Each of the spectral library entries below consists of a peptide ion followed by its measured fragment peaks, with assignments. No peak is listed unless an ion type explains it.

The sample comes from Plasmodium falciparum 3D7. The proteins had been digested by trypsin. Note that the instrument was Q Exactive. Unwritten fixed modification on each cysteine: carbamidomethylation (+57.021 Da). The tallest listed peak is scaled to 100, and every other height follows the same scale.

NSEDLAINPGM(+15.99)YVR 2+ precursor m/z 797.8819
174.087 : 4 <a2+>
175.119 : 23 <y1+>
185.057 : 6 <b2-NH3+>
202.083 : 28 <b2+>
300.157 : 4 <int DLA>
314.098 : 6 <b3-NH3+>
331.125 : 10 <b3+>
332.107 : 6 <int SED>
428.143 : 8 <b4-H2O+>
429.129 : 8 <b4-NH3+>
446.151 : 26 <b4+>
541.227 : 6 <b5-H2O+>
612.259 : 12 <b6-H2O+>
613.247 : 21 <b6-NH3+>
630.271 : 19 <b6+>
674.358 : 62 <y6-CH4SO+>
738.361 : 78 <y6+>
788.404 : 63 <y7-CH4SO+>
852.401 : 100 <y7+>
965.474 : 52 <y8+>
1036.508 : 34 <y9+>
Probability correct: 95%

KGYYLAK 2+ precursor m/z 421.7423
129.102 : 82 <y1-H2O+>
130.086 : 28 <y1-NH3+>
136.076 : 34 <imm(Y)>
147.113 : 50 <y1+>
186.124 : 3 <b2+>
218.151 : 29 <y2+>
304.161 : 6 <b5-H2O++>
331.235 : 9 <y3+>
332.161 : 9 <b3-NH3+>
349.189 : 5 <b3+>
384.155 : 40 <int GYY>
440.219 : 6 <int YYL>
494.302 : 8 <y4+>
495.228 : 15 <b4-NH3+>
512.249 : 13 <b4+>
608.310 : 9 <b5-NH3+>
625.330 : 7 <b5+>
657.369 : 6 <y5+>
696.371 : 9 <b6+>
714.377 : 100 <y6+>
842.474 : 53 <precursor+>
Probability correct: 99%

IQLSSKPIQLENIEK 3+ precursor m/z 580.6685
129.103 : 48 <y1-H2O+>
130.087 : 5 <y1-NH3+>
147.113 : 13 <y1+>
201.124 : 3 <int LS>
225.123 : 16 <b2-NH3+>
242.150 : 35 <b2+>
258.145 : 10 <y2-H2O+>
276.158 : 2 <y2+>
389.238 : 3 <y3+>
503.285 : 5 <y4+>
542.308 : 9 <y9++>
606.353 : 5 <y10++>
632.328 : 4 <y5+>
649.866 : 4 <y11++>
745.408 : 14 <y6+>
856.448 : 5 <y7-NH3+>
873.456 : 5 <y7+>
1083.601 : 100 <y9+>
1385.759 : 33 <y12+>
1498.839 : 84 <y13+>
1608.892 : 18 <y14-H2O+>
Probability correct: 99%